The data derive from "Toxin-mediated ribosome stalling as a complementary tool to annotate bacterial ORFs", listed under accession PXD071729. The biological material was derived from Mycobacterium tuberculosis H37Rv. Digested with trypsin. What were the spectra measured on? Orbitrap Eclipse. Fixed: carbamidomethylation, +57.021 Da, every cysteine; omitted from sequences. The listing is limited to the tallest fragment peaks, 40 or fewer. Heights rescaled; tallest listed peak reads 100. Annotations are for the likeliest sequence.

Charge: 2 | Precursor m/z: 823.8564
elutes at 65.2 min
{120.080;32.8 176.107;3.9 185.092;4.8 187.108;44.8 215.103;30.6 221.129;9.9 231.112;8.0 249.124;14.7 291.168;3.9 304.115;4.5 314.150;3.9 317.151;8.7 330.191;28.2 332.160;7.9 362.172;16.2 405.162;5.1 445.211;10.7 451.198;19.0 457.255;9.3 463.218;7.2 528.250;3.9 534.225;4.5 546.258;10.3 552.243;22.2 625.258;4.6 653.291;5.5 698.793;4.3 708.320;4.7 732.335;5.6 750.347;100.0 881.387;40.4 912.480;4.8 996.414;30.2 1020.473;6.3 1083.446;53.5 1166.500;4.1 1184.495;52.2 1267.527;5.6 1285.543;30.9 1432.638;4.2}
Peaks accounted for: 291.168: y(3); 451.198: y(4); 552.243: y(5); 653.291: y(6); 750.347: y(7); 881.387: y(8); 996.414: y(9); 1083.446: y(10); 1184.495: y(11); 1285.543: y(12); 215.103: b(2); 362.172: b(3); 463.218: b(4); 732.335: y(7)-H2O; 1267.527: y(12)-H2O; 445.211: b(4)-H2O; 546.258: b(5)-H2O; 187.108: a(2); 221.129: int. FT-CO; 231.112: int. FT-H2O; 249.124: int. FT; 304.115: int. TSD; 405.162: int. TTSD; 120.080: imm(F)
Top candidate: DVFTTSDMPTTCGSK
P(correct): 99%
Modifications: only the fixed ones
Elemental formula: C67H107N17O27S2
Calculated monoisotopic mass: 1645.6964 Da
Bond coverage: 11 of 14
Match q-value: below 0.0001
Protein: Glutamyl-tRNA(Gln) amidotransferase subunit A (gatA, P9WQA1)
Location: 82-96
Taxon: Mycobacterium tuberculosis
Measured neutral mass: 1645.698 Da
Order taken from the database: D1-V2, G13-K15